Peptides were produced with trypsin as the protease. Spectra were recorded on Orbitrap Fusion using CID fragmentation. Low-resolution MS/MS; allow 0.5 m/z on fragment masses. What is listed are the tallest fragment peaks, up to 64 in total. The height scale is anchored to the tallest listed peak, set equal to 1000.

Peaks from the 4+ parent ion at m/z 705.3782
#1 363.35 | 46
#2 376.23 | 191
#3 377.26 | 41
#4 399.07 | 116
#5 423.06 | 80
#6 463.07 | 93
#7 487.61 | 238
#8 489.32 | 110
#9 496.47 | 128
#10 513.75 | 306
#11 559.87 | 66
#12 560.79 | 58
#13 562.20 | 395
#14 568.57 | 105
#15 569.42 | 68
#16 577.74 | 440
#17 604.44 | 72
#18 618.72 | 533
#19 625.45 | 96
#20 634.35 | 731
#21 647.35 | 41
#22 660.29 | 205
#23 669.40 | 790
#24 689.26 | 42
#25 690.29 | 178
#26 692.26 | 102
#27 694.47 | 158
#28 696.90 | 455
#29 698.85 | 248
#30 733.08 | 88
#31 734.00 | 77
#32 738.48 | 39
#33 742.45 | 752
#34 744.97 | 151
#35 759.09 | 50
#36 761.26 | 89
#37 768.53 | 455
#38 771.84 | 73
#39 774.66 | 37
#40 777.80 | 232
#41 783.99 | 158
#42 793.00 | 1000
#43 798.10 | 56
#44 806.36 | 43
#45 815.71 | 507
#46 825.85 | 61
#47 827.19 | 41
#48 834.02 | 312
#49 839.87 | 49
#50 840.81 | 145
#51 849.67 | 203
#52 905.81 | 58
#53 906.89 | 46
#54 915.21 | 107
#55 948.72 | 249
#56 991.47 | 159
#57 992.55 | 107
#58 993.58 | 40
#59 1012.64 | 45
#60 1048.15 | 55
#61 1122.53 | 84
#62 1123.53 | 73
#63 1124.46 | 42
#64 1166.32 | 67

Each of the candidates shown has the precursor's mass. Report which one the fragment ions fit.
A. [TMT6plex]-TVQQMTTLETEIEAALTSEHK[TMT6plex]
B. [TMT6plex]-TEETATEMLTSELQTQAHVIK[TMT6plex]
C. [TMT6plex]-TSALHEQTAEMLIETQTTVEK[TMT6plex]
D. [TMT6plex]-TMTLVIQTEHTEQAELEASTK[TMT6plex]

Answer: B, [TMT6plex]-TEETATEMLTSELQTQAHVIK[TMT6plex]. Count of matched b and y ions: 3 for A, 14 for B, 8 for C and 4 for D.

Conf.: 99%
Peak annotations:
ion	m/z
y10 2+	698.85
y1	376.23
b4	690.29
b7	991.47
y5 2+	399.07
y2	489.32
b7 iso1	992.55
y6 2+	463.07
b5	761.26
y11-H2O 2+	733.08
b8	1122.53
b8 iso1	1123.53
y4 2+	363.35
y1 iso1	377.26